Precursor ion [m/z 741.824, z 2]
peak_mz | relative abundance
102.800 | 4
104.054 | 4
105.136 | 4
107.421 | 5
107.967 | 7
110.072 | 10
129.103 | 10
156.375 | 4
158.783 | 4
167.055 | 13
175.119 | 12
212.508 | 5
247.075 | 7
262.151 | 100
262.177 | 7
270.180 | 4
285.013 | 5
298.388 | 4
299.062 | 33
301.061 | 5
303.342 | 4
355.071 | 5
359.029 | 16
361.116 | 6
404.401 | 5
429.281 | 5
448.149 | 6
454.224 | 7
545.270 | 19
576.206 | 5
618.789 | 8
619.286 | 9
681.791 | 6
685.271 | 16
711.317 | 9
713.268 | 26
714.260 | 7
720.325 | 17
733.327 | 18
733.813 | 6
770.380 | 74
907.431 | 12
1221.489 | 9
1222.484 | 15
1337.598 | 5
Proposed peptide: MDNSQHPQPADSR - 99%
Mods: none
Monoisotopic mass: 1481.6317 Da
Intensity explained: 59%
Cleavages seen: 8 of 12
Fragment ions: 262.151 -> y2+ | 770.380 -> y7+ | 713.268 -> b6+ | 545.270 -> y5+ | 685.271 -> a6+ | 175.119 -> y1+ | 907.431 -> y8+ | 110.072 -> immonium H | 1221.489 -> b11+ | 619.286 -> y11++ isotope | 618.789 -> y11++ | 454.224 -> y8++ | 247.075 -> b2+ | 361.116 -> b3+ | 448.149 -> b4+ | 576.206 -> b5+ | 104.054 -> immonium M

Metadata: Species in the dataset: Homo sapiens and Mus musculus. Proteins were digested with trypsin. Source instrument: Q Exactive.